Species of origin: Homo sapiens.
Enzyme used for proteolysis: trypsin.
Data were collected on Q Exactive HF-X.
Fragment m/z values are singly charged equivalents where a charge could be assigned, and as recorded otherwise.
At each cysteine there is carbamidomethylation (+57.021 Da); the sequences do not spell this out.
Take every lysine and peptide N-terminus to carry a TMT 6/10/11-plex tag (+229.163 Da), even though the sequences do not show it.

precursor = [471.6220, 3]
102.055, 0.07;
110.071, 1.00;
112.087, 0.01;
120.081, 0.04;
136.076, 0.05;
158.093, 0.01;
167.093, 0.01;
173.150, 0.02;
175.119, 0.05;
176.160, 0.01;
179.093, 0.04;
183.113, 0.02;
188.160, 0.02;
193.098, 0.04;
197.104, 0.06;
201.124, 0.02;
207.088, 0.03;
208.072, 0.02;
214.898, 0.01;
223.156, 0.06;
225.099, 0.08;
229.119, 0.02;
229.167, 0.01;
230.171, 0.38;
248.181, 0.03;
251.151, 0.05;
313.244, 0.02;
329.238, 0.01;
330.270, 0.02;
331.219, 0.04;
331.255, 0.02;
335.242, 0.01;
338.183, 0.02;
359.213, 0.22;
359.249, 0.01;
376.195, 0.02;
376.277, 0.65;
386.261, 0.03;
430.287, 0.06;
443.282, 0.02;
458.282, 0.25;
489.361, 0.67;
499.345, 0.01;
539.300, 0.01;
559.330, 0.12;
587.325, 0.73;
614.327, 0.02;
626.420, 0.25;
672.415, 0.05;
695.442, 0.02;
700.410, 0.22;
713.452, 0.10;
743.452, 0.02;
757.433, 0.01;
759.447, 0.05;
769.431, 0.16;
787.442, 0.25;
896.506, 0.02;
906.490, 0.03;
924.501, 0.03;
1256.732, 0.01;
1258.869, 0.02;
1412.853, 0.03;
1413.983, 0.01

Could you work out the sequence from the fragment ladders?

The precursor is at m/z 471.6220, its charge is 3+, and its neutral mass is 1411.844 Da.

y ions, from the C-terminus, starting at water plus a proton (19.018):
y1 376.277: +357.259 = K(+229.16)
y2 489.361: +113.084 = L/I
y3 626.420: +137.059 = H
y4 713.452: +87.032 = S
Last y ion to whole peptide (MH+): 699.40 = an unresolved gap

Reading from the N-terminal end, the b series starts at a proton (1.007):
b1 359.213: +358.206 = E with the terminal +229.16
b2 458.282: +99.069 = V
b3 587.325: +129.043 = E
b4 700.410: +113.085 = L/I
b5 787.442: +87.032 = S
b6 924.501: +137.059 = H
What remains between the final b ion and the whole peptide (MH+, less water)? 470.34 = a gap (could be K(+229.16) + L/I, in either order)

Spectrum assigned to EVEISHLK (calc. 1411.844 Da). The ladders do not distinguish L from I.

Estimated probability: 99%
Fragment ions:
immonium H 110.071
b3 587.325
y2 489.361
y1 376.277
intact tag 230.171
b5 787.442
b2 458.282
y3 626.420
b1 359.213
b4 700.410
b5-H2O 769.431
a3 559.330
y4 713.452
SH internal 225.099
immonium E 102.055
a2 430.287
SH-CO internal 197.104
HL-CO internal 223.156
HL internal 251.151
a4 672.415
a5 759.447
a1 331.219
b6 924.501
SH-H2O internal 207.088
precursor 1412.853
b6-H2O 906.490
a6 896.506
IS internal 201.124
ISH internal 338.183
VE internal 229.119
y4-H2O 695.442
IS-H2O internal 183.113
y1-NH3 359.249